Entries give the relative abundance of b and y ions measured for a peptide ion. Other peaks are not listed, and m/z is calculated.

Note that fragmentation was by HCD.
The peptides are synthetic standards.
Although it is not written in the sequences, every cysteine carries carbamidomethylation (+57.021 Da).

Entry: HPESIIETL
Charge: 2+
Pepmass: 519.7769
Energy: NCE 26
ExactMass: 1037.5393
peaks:
132.102 (I=470) = y1
233.150 (I=780) = y2
235.119 (I=140) = b2
339.184 (I=80) = b6++
362.192 (I=40) = y3
364.162 (I=20) = b3
403.706 (I=130) = b7++
451.194 (I=20) = b4
454.230 (I=120) = b8++
564.278 (I=370) = b5
677.362 (I=610) = b6
806.404 (I=1000) = b7
907.452 (I=320) = b8

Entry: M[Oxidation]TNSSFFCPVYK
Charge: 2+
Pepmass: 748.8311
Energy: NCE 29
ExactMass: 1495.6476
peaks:
147.113 (I=220) = y1
249.090 (I=860) = b2
310.176 (I=470) = y2
363.133 (I=180) = b3
450.165 (I=110) = b4
480.736 (I=30) = y7++
506.297 (I=1000) = y4
666.328 (I=540) = y5
813.396 (I=530) = y6
831.334 (I=20) = b7
960.465 (I=530) = y7
991.365 (I=30) = b8
1047.497 (I=490) = y8
1134.529 (I=540) = y9
1248.572 (I=520) = y10
1349.620 (I=120) = y11

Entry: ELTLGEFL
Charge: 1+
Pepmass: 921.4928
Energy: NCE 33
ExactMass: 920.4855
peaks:
132.102 (I=92) = y1
243.134 (I=500) = b2
279.170 (I=684) = y2
344.182 (I=1000) = b3
514.287 (I=237) = b5
578.318 (I=145) = y5
643.330 (I=211) = b6
790.398 (I=92) = b7

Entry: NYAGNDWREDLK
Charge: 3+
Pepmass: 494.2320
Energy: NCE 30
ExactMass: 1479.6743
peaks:
147.113 (I=370) = y1
260.197 (I=840) = y2
278.114 (I=130) = b2
349.151 (I=60) = b3
375.224 (I=20) = y3
423.727 (I=300) = y6++
481.241 (I=20) = y7++
538.262 (I=70) = y8++
566.773 (I=790) = y9++
602.291 (I=1000) = y10++
660.367 (I=40) = y5
683.823 (I=120) = y11++
846.447 (I=90) = y6
961.474 (I=40) = y7
1132.538 (I=20) = y9

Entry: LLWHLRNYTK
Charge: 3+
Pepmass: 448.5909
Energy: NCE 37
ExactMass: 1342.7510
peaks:
147.113 (I=500) = y1
227.175 (I=100) = b2
248.160 (I=230) = y2
397.730 (I=50) = y6++
411.224 (I=60) = y3
466.259 (I=1000) = y7++
525.267 (I=90) = y4
550.314 (I=90) = b4
559.299 (I=380) = y8++
615.841 (I=110) = y9++
681.368 (I=250) = y5
794.452 (I=860) = y6
931.511 (I=630) = y7
933.542 (I=50) = b7

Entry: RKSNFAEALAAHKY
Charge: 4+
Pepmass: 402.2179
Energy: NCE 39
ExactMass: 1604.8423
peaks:
182.081 (I=173) = y1
186.621 (I=12) = b3++
224.121 (I=198) = y3++
243.643 (I=62) = b4++
259.640 (I=148) = y4++
285.203 (I=111) = b2
302.159 (I=111) = b8+++
310.176 (I=1000) = y2
317.177 (I=123) = b5++
351.700 (I=185) = y6++
352.696 (I=370) = b6++
372.235 (I=173) = b3
387.219 (I=25) = y7++
412.212 (I=25) = y11+++
417.217 (I=259) = b7++
447.235 (I=519) = y3
451.740 (I=12) = y8++
452.735 (I=161) = b8++
486.278 (I=370) = b4
518.272 (I=222) = y4
589.309 (I=296) = y5
633.347 (I=123) = b5
702.393 (I=62) = y6
704.384 (I=198) = b6
773.430 (I=37) = y7
833.426 (I=247) = b7
904.464 (I=111) = b8

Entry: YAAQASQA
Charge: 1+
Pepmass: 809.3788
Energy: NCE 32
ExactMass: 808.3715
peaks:
218.114 (I=220) = y2
235.108 (I=1000) = b2
305.146 (I=150) = y3
306.145 (I=660) = b3
376.183 (I=110) = y4
434.203 (I=530) = b4
505.241 (I=360) = b5
575.278 (I=60) = y6
592.273 (I=150) = b6

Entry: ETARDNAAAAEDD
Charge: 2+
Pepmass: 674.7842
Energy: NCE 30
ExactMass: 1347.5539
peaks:
134.045 (I=360) = y1
231.098 (I=30) = b2
249.072 (I=890) = y2
378.114 (I=210) = y3
379.675 (I=130) = b7++
415.194 (I=310) = b8++
449.151 (I=160) = y4
450.712 (I=460) = b9++
458.236 (I=30) = b4
486.231 (I=120) = b10++
520.189 (I=90) = y5
573.263 (I=30) = b5
591.226 (I=30) = y6
608.265 (I=30) = b12++
687.306 (I=50) = b6
758.343 (I=240) = b7
829.380 (I=760) = b8
900.417 (I=1000) = b9
971.454 (I=780) = b10
1100.497 (I=480) = b11
1118.471 (I=40) = y11

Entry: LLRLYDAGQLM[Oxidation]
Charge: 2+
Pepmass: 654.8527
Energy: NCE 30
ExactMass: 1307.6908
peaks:
166.053 (I=1000) = y1
227.175 (I=20) = b2
279.137 (I=800) = y2
383.277 (I=90) = b3
407.196 (I=20) = y3
423.248 (I=20) = b7++
451.758 (I=60) = b8++
464.217 (I=40) = y4
496.361 (I=40) = b4
515.788 (I=90) = b9++
535.254 (I=30) = y5
572.330 (I=30) = b10++
659.424 (I=130) = b5
774.451 (I=330) = b6
845.488 (I=250) = b7
902.509 (I=250) = b8
1030.568 (I=930) = b9
1082.530 (I=20) = y9
1143.652 (I=330) = b10

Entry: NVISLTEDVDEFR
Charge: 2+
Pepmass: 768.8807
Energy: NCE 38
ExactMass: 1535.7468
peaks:
175.119 (I=300) = y1
214.119 (I=1000) = b2
322.187 (I=350) = y2
327.203 (I=200) = b3
414.235 (I=40) = b4
451.230 (I=500) = y3
566.257 (I=110) = y4
665.325 (I=440) = y5
780.352 (I=230) = y6
909.395 (I=170) = y7
1010.443 (I=370) = y8
1123.527 (I=160) = y9
1210.559 (I=500) = y10
1323.643 (I=240) = y11

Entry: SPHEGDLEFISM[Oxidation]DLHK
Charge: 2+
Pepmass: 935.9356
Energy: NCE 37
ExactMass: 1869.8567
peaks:
147.113 (I=160) = y1
185.092 (I=140) = b2
284.172 (I=1000) = y2
322.151 (I=540) = b3
397.256 (I=370) = y3
433.188 (I=90) = b8++
451.194 (I=140) = b4
512.283 (I=210) = y4
623.242 (I=90) = b6
659.318 (I=60) = y5
736.326 (I=100) = b7
746.350 (I=170) = y6
843.893 (I=50) = y14++
865.369 (I=110) = b8
1006.503 (I=70) = y8
1012.437 (I=180) = b9
1125.521 (I=100) = b10
1135.545 (I=100) = y9
1248.629 (I=60) = y10
1420.678 (I=70) = y12
1549.720 (I=60) = y13

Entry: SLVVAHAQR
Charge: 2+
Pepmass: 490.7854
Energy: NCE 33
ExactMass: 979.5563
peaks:
175.119 (I=160) = y1
201.123 (I=880) = b2
256.140 (I=150) = y4++
291.659 (I=210) = y5++
300.192 (I=470) = b3
303.178 (I=60) = y2
341.193 (I=300) = y6++
374.215 (I=210) = y3
390.727 (I=450) = y7++
399.260 (I=80) = b4
447.269 (I=70) = y8++
470.297 (I=20) = b5
511.274 (I=480) = y4
582.311 (I=930) = y5
678.393 (I=20) = b7
681.379 (I=1000) = y6
780.448 (I=600) = y7
806.452 (I=10) = b8

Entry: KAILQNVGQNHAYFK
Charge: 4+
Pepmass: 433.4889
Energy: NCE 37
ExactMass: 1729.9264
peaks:
147.113 (I=560) = y1
200.139 (I=170) = b2
294.181 (I=530) = y2
313.223 (I=1000) = b3
333.174 (I=40) = y5++
390.195 (I=50) = y6++
426.307 (I=690) = b4
457.245 (I=230) = y3
482.735 (I=380) = y8++
528.282 (I=260) = y4
554.366 (I=140) = b5
665.341 (I=190) = y5
668.409 (I=220) = b6
779.383 (I=240) = y6
964.464 (I=160) = y8

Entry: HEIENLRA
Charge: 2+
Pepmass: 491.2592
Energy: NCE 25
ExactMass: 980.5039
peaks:
246.156 (I=20) = y2
267.109 (I=680) = b2
380.193 (I=90) = b3
446.735 (I=80) = b7++
509.235 (I=40) = b4
602.326 (I=190) = y5
623.278 (I=30) = b5
715.410 (I=1000) = y6
736.362 (I=20) = b6
844.452 (I=620) = y7